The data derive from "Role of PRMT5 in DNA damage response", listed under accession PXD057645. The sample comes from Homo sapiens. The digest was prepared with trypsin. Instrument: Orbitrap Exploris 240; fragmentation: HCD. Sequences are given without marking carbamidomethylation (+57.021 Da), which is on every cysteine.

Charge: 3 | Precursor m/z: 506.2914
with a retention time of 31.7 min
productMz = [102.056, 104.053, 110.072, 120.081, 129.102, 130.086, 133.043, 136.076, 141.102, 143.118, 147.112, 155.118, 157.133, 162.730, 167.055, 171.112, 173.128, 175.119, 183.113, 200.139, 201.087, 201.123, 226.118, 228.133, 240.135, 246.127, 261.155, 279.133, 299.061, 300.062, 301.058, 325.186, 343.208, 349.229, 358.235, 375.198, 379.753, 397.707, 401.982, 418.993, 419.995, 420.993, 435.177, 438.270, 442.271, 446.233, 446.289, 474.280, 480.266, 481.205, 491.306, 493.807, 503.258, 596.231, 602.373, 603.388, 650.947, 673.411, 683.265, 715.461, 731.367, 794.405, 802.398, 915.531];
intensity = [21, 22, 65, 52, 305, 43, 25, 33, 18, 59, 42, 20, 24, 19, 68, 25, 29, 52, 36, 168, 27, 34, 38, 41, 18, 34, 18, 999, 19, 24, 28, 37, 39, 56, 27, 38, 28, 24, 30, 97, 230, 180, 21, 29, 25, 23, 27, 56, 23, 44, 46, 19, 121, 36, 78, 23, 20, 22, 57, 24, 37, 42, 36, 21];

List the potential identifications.
GRFLKIAEVGAGGNK (firm, 99%)

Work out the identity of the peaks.
102.056	immonium E
120.081	immonium F
129.102	y1-H2O
130.086	y1-NH3
147.112	y1
261.155	y2
349.229	b6-H2O^2+
358.235	b6^2+
375.198	y4
446.233	y5
446.289	a4
474.280	b4
503.258	y6
602.373	b5
715.461	b6
731.367	y8
802.398	y9
915.531	b8